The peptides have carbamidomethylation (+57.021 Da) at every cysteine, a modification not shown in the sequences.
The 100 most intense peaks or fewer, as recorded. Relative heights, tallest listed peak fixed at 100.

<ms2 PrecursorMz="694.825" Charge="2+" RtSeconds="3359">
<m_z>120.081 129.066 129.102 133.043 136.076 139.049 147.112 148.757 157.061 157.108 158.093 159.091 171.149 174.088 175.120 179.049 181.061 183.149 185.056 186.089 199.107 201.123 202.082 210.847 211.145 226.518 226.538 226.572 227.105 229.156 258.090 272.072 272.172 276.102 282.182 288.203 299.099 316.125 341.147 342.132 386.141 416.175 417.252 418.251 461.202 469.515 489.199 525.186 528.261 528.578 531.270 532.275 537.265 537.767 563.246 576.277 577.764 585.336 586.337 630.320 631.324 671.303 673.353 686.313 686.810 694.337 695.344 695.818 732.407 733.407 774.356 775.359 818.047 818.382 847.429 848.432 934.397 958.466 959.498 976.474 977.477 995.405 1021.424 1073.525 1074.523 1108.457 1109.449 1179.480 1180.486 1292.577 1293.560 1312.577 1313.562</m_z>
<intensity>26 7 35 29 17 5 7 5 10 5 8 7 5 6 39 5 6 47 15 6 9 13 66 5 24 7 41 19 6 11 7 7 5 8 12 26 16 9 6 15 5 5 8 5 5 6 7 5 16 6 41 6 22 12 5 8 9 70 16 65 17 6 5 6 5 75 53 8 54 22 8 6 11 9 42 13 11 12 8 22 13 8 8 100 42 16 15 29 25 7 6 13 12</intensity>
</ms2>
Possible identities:
#1 SNNPEDFPAELR: near certain
Elemental formula: C59H89N17O22
Explained intensity: 44%
Bonds covered: 8 of 11
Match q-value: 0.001
Precursor neutral mass: 1387.635 Da
Residues whose order the peaks leave open: S1-N2, P8-E10
Assigned peaks:
imm(F)	120.081
y1-H2O	157.108
y1-NH3	158.093
a2	174.088
y1	175.120
b2-NH3	185.056
b2	202.082
y2	288.203
b3-NH3	299.099
b3	316.125
NPE internal	341.147
PED internal	342.132
PEDF internal	489.199
y9-H2O^2	528.261
y9^2	537.265
y9^2+i	537.767
y5	585.336
y5+i	586.337
p-NH3^2	686.313
p-NH3^2+i	686.810
y6	732.407
y6+i	733.407
y7	847.429
y7+i	848.432
y8-H2O	958.466
y8	976.474
y8+i	977.477
y9	1073.525
y9+i	1074.523

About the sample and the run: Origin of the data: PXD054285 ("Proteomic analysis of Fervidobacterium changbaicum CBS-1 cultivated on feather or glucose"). Taxon: Fervidobacterium changbaicum. Digestion was done with trypsin. Tandem mass spectra were obtained on Orbitrap Exploris 480.